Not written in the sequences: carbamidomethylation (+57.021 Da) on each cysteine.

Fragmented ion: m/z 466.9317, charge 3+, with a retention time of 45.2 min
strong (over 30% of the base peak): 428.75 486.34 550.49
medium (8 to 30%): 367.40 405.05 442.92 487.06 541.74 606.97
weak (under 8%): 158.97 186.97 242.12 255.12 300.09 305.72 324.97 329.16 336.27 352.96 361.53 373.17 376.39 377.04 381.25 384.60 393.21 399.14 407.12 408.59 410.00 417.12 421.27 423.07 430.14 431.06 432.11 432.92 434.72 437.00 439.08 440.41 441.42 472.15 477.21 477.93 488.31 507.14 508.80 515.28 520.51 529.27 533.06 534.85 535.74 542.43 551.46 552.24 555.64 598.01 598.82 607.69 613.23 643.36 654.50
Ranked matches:
1. DALKSVNSRVPGR (99%)
Elemental formula: C58H103N21O19; Explained intensity: 67%; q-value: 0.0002; Protein match: 3-hydroxy-3-methylglutaryl-coenzyme A reductase (hmg1, Q10283); Protein positions: 1041-1053; Taxon: Schizosaccharomyces pombe; Observed mass: 1397.773 Da; Order taken from the database: K4-S5, S8-V10, P11-R13
Annotated peaks:
158.97 → a_2
186.97 → b_2
329.16 → y_3
336.27 → y_6 2+
367.40 → y_10 3+
393.21 → y_7 2+
405.05 → y_11 3+
428.75 → y_12 3+
442.92 → y_8 2+
486.34 → y_9 2+ or b_9 2+
541.74 → y_10-NH3 2+ or y_10-H2O 2+
550.49 → y_10 2+
606.97 → y_11 2+

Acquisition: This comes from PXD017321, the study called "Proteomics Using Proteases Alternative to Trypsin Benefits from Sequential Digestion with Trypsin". The sample analysed here came from Schizosaccharomyces pombe OY26. Instrument and fragmentation method: LTQ Orbitrap Elite, CID. MS2 resolution: low (0.5 m/z tolerance).